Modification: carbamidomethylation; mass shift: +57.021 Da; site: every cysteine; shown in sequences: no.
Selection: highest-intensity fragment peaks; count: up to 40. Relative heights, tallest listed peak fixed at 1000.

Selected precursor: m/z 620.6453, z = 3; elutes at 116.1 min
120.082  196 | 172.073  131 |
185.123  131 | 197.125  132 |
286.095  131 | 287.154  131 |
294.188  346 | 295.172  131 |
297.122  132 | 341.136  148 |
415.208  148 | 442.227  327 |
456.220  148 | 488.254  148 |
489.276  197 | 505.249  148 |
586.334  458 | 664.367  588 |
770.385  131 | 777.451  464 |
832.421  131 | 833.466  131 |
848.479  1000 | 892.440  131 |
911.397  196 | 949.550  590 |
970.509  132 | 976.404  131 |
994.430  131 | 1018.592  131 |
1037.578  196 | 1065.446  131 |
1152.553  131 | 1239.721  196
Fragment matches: 664.367 is y5+, 777.451 is y6+ +I, 848.479 is y7+ +A, 949.550 is y8+ +T, 911.397 is b9+, 994.430 is b10-H2O+, 1065.446 is b11-H2O+, 172.073 is GN internal, 442.227 is AIQE internal, 120.082 is imm(F)
Candidates, best first:
1. M(+15.99)SATFVGNSTAIQELFK: good, 90%
Chemical formula: C82H130N20O27S
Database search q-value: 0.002
Precursor neutral mass: 1858.914 Da
Stretches of unproven order: M1-S9, Q13-K17

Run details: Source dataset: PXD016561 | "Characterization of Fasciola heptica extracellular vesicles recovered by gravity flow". The origin of the sample is Fasciola hepatica. Sample conditions: material: extracellular vesicles from excretory-secretory products; time: adult stage, 5 h culture; extract: gravity flow dialysis isolation. Proteins were proteolysed with trypsin.